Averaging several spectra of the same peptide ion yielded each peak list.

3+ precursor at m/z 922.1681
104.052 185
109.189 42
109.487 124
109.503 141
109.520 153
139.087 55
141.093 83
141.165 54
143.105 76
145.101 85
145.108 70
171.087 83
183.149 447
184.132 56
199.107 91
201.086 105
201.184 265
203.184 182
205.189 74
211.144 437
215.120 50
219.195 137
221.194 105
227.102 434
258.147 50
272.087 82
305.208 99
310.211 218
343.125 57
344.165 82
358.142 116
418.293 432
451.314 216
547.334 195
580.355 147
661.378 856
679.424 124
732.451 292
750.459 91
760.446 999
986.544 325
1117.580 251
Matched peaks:
y(1) 451.314
y(2) 580.355
y(3) 679.424
y(4) 750.459
b(1) 418.293
b(2) 547.334
b(3) 661.378
b(4) 760.446
b(6) 986.544
b(7) 1117.580
y(4)-H2O 732.451
int(PL-CO) 183.149
int(PE-CO) 199.107
int(AE) 201.086
int(PL) 211.144
int(PE) 227.102
int(PLV) 310.211
int(PEM) 358.142
immonium M 104.052
tag ion 305.208
Possible sequences:
1. [iTRAQ8plex]-IENVPEMPLVVSDSAEAVEK[iTRAQ8plex] - firm
Elemental formula: C107[13C]14H202N28[15N]2O40S | Backbone bonds with an ion: 10 of 19 | Order taken from the database: P5-E6, P8-E16

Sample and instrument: Organism: Arabidopsis thaliana. The fragments were produced by HCD.